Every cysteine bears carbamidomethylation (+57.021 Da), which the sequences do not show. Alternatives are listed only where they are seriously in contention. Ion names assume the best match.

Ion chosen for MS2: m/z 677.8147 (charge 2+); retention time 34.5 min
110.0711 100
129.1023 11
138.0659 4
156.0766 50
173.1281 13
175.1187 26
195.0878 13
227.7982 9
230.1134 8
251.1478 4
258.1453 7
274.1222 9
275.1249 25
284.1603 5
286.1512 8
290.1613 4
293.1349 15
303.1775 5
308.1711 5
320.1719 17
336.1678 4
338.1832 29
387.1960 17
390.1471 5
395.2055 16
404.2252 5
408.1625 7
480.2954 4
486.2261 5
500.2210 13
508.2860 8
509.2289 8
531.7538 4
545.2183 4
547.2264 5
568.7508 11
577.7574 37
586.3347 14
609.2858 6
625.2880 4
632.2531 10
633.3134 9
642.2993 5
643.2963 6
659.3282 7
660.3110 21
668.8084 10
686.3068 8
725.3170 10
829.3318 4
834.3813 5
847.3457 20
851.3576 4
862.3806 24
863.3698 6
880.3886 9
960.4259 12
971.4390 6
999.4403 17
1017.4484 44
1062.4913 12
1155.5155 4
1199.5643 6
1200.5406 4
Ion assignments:
mz,ion
156.0766,y1
293.1349,y2
408.1625,y3
545.2183,y4
632.2531,y5
847.3457,y7
960.4259,y8
1017.4484,y9
509.2289,y9²⁺
577.7574,y10²⁺
338.1832,b3
395.2055,b4
508.2860,b5
1062.4913,b10
531.7538,b10²⁺
1199.5643,b11
138.0659,y1-H2O
275.1249,y2-H2O
390.1471,y3-H2O
829.3318,y7-H2O
999.4403,y9-H2O
500.2210,y9-H2O²⁺
568.7508,y10-H2O²⁺
625.2880,y11-H2O²⁺
320.1719,b3-H2O
173.1281,a2
480.2954,a5
668.8084,precursor-H2O²⁺
195.0878,int(HG)
251.1478,int(LH)
258.1453,int(GLS)
308.1711,int(LHG)
110.0711,H immonium
Possible identities:
1. SLHGLSQSHDHH (0.99)
Chemical formula: C56H83N21O19
Monoisotopic mass: 1353.6174 Da
Error: -1.9 ppm
Bond coverage: 9 of 11
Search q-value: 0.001
Neutral mass: 1353.615 Da
Order not fixed by the main ion series: S1-L2, S6-Q7

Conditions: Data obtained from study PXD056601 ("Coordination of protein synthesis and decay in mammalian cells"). Organism of origin: Mus musculus. The study asks how changes in global protein synthesis rates alter protein degradation and dilution rates in mammalian cells. It combines live-cell imaging and modelling with label-free proteomics of mouse fibroblasts (NIH/3T3) and mouse embryonic stem cells (CGR8) treated with cycloheximide or DMSO vehicle. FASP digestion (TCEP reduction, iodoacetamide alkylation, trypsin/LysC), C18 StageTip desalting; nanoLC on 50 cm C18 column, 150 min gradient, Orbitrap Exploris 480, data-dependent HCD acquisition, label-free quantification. Digestion protease: trypsin. How were the spectra acquired? On Orbitrap Exploris 480, using HCD.